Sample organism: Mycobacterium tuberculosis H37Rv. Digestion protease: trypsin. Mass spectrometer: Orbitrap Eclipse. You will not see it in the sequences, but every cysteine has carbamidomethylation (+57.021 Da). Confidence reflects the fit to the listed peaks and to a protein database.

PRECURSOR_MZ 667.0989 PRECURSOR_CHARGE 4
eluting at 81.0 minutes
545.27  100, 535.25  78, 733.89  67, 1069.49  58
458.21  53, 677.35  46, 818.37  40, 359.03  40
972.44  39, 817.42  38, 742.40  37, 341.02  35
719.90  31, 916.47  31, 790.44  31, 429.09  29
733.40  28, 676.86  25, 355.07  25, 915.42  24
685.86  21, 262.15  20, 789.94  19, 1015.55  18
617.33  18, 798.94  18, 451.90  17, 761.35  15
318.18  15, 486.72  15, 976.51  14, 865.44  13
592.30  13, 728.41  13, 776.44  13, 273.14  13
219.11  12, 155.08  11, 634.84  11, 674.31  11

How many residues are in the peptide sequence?
26 amino acid residues.

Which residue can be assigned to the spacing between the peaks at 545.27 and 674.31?
Difference 129.04, in line with glutamate (E) (residue mass 129.04).

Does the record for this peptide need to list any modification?
No modifications to list.

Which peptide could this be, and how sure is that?
QKLDGVLHGDHLGLIPGPGSEPGESR [almost certain]

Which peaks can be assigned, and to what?
m/z 155.08: internal-PG
m/z 262.15: y(2)
m/z 273.14: y(5)++
m/z 458.21: y(9)++
m/z 486.72: y(10)++
m/z 535.25: y(11)++
m/z 545.27: y(5)
m/z 592.30: y(18)+++
m/z 674.31: y(6)
m/z 677.35: b(13)-NH3++
m/z 685.86: b(13)++
m/z 733.89: b(14)-NH3++
m/z 742.40: b(14)++
m/z 761.35: y(7)
m/z 789.94: b(15)-H2O++
m/z 790.44: b(15)-NH3++
m/z 798.94: b(15)++
m/z 818.37: y(8)
m/z 915.42: y(9)
m/z 972.44: y(10)
m/z 1069.49: y(11)

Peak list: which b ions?
b13, b14 and b15.